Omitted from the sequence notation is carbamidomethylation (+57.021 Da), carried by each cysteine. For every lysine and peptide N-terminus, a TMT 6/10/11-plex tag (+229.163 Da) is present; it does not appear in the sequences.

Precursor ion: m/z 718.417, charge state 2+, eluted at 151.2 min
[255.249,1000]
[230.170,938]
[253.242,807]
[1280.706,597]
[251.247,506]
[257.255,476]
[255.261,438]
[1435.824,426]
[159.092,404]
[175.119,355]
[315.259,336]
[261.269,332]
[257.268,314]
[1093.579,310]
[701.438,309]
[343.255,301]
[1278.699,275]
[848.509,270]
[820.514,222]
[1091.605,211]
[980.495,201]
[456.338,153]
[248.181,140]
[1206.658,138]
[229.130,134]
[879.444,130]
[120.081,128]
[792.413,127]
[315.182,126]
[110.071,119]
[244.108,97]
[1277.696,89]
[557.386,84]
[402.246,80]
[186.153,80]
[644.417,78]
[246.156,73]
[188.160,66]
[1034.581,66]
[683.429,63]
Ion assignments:
175.119 → y1
246.156 → y2
402.246 → y4
792.413 → y7
879.444 → y8
980.495 → y9
1093.579 → y10
343.255 → b1
456.338 → b2
557.386 → b3
644.417 → b4
701.438 → b5
848.509 → b6
1034.581 → b7
1091.605 → b8
229.130 → y2-NH3
683.429 → b5-H2O
315.259 → a1
820.514 → a6
1435.824 → precursor
120.081 → immonium F
159.092 → immonium W
230.170 → whole tag
Candidates:
* LLTSGFWGVAR | 99%
Modifications: only the fixed ones
Theoretical neutral mass: 1434.8186 Da
Explained intensity: 49%
Cleavages seen: 10 of 10
Precursor neutral mass: 1434.819 Da
Stretches of unproven order: none

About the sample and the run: Sampled organism(s): Cyprinodon variegatus. Cleavage enzyme: trypsin. The peptides were measured on LTQ Orbitrap Elite.